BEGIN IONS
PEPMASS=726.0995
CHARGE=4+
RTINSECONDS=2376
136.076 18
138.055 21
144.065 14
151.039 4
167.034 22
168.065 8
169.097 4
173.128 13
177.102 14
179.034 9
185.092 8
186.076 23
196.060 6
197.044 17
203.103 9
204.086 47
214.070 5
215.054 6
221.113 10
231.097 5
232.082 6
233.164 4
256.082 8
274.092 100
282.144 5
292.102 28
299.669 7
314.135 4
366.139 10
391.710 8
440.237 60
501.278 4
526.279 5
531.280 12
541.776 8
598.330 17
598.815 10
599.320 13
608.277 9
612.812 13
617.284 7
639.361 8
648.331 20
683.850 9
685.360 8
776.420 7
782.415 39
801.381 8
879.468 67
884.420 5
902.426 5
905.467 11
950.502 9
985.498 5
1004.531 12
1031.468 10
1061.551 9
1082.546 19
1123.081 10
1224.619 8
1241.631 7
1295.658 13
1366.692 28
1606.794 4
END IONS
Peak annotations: 501.278 y_4, 598.330 y_5 +P, 299.669 y_5^2+, 685.360 y_6 +S, 782.415 y_7 +P, 391.710 y_7^2+, 879.468 y_8 +P, 440.237 y_8^2+, 950.502 y_9 +A, 1241.631 y_12 +GYA, 1606.794 y_15 +HEV, 526.279 b_4, 639.361 b_5 +L, 776.420 b_6 +H, 905.467 b_7 +E, 1004.531 b_8 +V, 1061.551 b_9 +G, 531.280 b_9^2+, 1224.619 b_10 +Y, 612.812 b_10^2+, 1295.658 b_11 +A, 648.331 b_11^2+, 1366.692 b_12 +A, 683.850 b_12^2+, 985.498 b_18^2+, 233.164 a_2, 138.055 oxonium HexNAc fragment, 144.065 oxonium HexNAc fragment, 168.065 oxonium HexNAc-2H2O, 186.076 oxonium HexNAc-H2O, 204.086 oxonium HexNAc, 274.092 oxonium NeuAc-H2O, 292.102 oxonium NeuAc, 366.139 oxonium HexHexNAc, 1123.081 Y0^2+, 169.097 int(AP), 185.092 int(PS), 282.144 int(PPS), 136.076 immonium Y
First choice: LFQHLHEVGYAAPPSPPQTR and O-linked sugar of composition HexNAc1Hex1NeuAc1 (+656.228 Da), position not fixed by the fragments
Certainty: fairly high
Neutral mass: 2900.369 Da

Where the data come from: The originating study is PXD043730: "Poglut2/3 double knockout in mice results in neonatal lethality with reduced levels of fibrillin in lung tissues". Sampled organism(s): Mus musculus. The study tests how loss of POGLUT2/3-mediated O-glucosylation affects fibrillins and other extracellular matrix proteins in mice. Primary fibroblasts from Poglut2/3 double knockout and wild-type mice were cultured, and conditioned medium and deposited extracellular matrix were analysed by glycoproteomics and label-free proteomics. Cleaved with trypsin. Mass spectrometer Q Exactive, fragmentation HCD.